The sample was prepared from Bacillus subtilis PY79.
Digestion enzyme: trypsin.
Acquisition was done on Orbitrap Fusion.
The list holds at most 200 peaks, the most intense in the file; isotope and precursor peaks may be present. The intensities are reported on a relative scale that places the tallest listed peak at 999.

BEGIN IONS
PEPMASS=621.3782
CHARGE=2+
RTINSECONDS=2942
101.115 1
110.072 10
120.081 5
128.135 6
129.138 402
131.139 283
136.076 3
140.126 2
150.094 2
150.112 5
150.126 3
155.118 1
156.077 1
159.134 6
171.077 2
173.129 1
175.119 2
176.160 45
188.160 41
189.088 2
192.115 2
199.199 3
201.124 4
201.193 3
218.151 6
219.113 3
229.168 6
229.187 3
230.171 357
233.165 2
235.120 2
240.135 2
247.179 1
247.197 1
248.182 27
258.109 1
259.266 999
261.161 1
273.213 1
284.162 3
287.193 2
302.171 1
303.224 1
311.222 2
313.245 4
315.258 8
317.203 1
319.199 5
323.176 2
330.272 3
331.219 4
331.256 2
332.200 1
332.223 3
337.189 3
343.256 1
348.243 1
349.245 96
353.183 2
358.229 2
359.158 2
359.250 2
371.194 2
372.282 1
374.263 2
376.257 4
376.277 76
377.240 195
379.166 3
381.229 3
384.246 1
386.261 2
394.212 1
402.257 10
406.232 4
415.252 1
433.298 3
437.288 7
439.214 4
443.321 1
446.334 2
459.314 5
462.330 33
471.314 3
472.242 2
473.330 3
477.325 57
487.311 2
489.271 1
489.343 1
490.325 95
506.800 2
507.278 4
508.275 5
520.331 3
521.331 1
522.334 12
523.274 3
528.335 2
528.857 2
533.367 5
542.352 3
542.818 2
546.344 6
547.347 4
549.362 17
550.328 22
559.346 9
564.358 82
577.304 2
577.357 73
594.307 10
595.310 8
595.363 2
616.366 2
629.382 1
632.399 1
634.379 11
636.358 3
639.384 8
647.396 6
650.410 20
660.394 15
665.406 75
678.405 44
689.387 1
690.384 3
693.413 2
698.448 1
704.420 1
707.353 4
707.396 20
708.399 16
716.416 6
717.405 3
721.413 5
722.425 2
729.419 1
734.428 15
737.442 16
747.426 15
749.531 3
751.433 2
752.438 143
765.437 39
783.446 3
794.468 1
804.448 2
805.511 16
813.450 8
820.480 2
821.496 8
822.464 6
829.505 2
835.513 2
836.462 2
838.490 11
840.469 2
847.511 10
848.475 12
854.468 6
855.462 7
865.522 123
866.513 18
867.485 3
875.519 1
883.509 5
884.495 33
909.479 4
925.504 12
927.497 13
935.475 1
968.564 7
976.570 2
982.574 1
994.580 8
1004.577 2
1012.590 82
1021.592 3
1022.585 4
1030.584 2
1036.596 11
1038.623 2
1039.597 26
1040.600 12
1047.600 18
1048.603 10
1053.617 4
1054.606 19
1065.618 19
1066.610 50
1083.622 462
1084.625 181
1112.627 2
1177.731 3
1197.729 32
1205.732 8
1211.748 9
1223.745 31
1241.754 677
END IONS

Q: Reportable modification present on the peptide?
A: Yes, the peptide has a TMT 6/10/11-plex tag on the N-terminus and a TMT 6/10/11-plex tag on K7.

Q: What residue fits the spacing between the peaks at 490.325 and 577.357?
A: Observed difference: 87.032. Matching residue: serine (S). Residue mass: 87.032.

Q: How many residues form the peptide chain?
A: A total of 7 residues.

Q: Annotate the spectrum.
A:
y1: 376.277
y2: 477.325
y3: 564.358
y4: 665.406
y5: 752.438
y6: 865.522
b1: 377.240
b2: 490.325
b3: 577.357
b4: 678.405
b5: 765.437
y1-NH3: 359.250
y2-H2O: 459.314
y3-H2O: 546.344
y4-H2O: 647.396
y5-H2O: 734.428
y6-H2O: 847.511
b3-H2O: 559.346
b4-H2O: 660.394
b5-H2O: 747.426
b6-H2O: 848.475
a1: 349.245
a2: 462.330
a3: 549.362
a4: 650.410
a5: 737.442
precursor: 1241.754
internal-LST-H2O: 284.162
internal-LST: 302.171
imm. F: 120.081
intact tag: 230.171
reporter: 128.135
reporter: 129.138
reporter: 131.139
y3-H2O 13C: 547.347

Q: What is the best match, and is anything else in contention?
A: [TMT6plex]-FLSTSTK[TMT6plex]
Confidence in the match: almost certain, 99%
Could also be: none

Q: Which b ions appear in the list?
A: b1, b2, b3, b4 and b5.

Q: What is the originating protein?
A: Large ribosomal subunit protein bL31B (rpmE2, O34967), residues 23 to 29.

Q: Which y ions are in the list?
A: y1, y2, y3, y4, y5 and y6.

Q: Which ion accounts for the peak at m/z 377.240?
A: That peak, m/z 377.240, is b1: the first residue (F), charge 1+.